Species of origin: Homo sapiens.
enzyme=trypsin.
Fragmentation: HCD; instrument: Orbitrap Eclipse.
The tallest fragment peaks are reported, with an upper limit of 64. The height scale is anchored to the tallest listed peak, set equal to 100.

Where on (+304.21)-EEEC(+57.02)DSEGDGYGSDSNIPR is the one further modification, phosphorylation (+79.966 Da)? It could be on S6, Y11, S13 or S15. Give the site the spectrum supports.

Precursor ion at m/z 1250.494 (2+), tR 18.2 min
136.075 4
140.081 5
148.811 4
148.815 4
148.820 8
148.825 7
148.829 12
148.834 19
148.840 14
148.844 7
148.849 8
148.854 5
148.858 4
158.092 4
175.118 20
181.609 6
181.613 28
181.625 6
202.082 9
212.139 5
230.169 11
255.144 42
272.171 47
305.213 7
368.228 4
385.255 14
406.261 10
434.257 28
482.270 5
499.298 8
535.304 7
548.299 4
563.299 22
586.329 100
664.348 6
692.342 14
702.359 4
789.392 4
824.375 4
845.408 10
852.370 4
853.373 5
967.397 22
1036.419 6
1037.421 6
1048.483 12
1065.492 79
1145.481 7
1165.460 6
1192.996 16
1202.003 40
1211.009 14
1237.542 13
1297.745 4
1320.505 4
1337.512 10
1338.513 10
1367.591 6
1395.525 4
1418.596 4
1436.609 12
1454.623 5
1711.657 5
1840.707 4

The site that agrees with y10 at 1065.492 and y12 at 1237.542 is S6 and not Y11. When tested against y8 at 845.408, y10 at 1065.492 and y12 at 1237.542, the placement at S6 holds and the placement at S13 does not. ion(s): y5 at 586.329, y10 at 1065.492 and y12 at 1237.542 | fits: S6 | does not fit: S15. It is on S6, making the peptide (+304.21)-EEEC(+57.02)DS(+79.97)EGDGYGSDSNIPR.

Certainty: 99%
Peak annotations: 136.08 (Imm-Y); 158.09 (y1-NH3); 175.12 (y1); 202.08 (internal SN); 255.14 (y2-NH3); 272.17 (y2); 305.21 (whole tag); 368.23 (y3-NH3); 385.26 (y3); 406.26 (a1); 434.26 (b1); 482.27 (y4-NH3); 499.30 (y4); 535.30 (a2); 563.30 (b2); 586.33 (y5); 664.35 (a3); 692.34 (b3); 824.38 (a4); 845.41 (y8); 852.37 (b4); 967.40 (b5); 1036.42 (b6-H3PO4); 1037.42 (b6-H3PO4 13C); 1065.49 (y10); 1165.46 (b7-H3PO4); 1237.54 (y12); 1337.51 (b9-H3PO4); 1338.51 (b9-H3PO4 13C)